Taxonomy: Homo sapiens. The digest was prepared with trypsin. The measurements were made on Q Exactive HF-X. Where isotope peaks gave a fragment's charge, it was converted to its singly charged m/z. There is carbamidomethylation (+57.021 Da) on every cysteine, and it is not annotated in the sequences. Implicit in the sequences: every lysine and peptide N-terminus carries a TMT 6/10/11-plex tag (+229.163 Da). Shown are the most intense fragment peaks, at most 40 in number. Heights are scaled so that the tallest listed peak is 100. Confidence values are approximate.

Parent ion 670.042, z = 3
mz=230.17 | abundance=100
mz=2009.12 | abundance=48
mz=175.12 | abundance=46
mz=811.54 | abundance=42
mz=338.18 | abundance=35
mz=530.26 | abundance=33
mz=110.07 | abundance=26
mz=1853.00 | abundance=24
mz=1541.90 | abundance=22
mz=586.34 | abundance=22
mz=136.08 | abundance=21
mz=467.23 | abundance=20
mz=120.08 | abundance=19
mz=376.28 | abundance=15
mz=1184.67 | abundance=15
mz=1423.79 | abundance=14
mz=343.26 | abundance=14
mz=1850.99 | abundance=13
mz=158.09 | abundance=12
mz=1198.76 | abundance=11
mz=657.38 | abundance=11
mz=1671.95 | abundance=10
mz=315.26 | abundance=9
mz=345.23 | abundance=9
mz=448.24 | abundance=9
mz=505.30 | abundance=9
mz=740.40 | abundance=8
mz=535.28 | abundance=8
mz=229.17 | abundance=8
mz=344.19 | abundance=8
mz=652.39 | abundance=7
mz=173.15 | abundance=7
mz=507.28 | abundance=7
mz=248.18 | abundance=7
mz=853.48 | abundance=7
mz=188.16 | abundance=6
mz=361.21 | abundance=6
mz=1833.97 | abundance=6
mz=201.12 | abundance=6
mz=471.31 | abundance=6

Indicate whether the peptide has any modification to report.
Modifications to report: none.

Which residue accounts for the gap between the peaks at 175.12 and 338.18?
They sit 163.06 apart, and that matches tyrosine (Y) (residue mass 163.06).

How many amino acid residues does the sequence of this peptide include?
It contains 13 residues.

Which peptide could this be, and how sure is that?
1. LQDAIAKVEDEYR - almost certain

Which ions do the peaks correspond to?
136.08 is Y immonium, 158.09 is y(1)-NH3+, 175.12 is y(1)+, 230.17 is whole tag, 315.26 is a(1)+, 338.18 is y(2)+, 343.26 is b(1)+, 467.23 is y(3)+, 471.31 is b(2)+, 586.34 is b(3)+, 657.38 is b(4)+, 1198.76 is b(7)+, 1541.90 is b(10)+

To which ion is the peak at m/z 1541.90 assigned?
That's b(10)+ at m/z 1541.90, in other words the first 10 residues (LQDAIAKVED), charge 1+.

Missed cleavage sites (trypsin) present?
The missed-cleavage count is 1, with no cut after K7.